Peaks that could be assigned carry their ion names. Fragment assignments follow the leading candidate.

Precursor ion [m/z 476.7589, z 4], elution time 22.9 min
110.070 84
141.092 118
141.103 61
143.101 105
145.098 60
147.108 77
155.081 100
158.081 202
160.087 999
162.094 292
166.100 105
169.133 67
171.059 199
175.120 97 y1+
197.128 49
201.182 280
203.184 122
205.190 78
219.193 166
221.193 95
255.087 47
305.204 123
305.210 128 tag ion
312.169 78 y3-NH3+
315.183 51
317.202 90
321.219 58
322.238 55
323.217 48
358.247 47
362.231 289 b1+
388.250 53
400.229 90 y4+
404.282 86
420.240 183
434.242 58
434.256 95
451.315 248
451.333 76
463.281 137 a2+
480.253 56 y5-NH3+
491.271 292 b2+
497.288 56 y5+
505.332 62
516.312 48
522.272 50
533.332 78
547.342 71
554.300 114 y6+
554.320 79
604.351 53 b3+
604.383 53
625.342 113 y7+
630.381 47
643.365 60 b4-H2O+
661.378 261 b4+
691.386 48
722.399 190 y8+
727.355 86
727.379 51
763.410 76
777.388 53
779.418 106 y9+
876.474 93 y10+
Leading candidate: [iTRAQ8plex]-GELGPVGNPGPAGPAGPR
Confidence: 0.99
Modified residues: an iTRAQ 8-plex tag on the N-terminus
Molecular formula: C76[13C]7H134N25[15N]O25
Precursor mass error: -8.1 ppm
Share of listed intensity explained: 29%
Bond coverage: 12 of 17
Protein match: Collagen alpha-2(I) chain (Col1a2, Q01149)
Protein's organism: Mus musculus
Measured neutral mass: 1903.006 Da

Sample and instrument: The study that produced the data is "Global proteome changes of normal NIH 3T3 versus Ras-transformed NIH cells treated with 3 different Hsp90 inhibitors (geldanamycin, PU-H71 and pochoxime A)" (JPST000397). Species sampled: Mus musculus. Experimental condition: material: cultured fibroblast cells; time: 24 h treatment; medium: DMEM with 10% fetal bovine serum; mixed in run: normal NIH-3T3 and Ras-transformed NIH-3T3 cells treated with vehicle (DMSO), geldanamycin, PU-H71 or pochoxime A. The digest was prepared with trypsin. MS/MS acquired on TripleTOF 5600.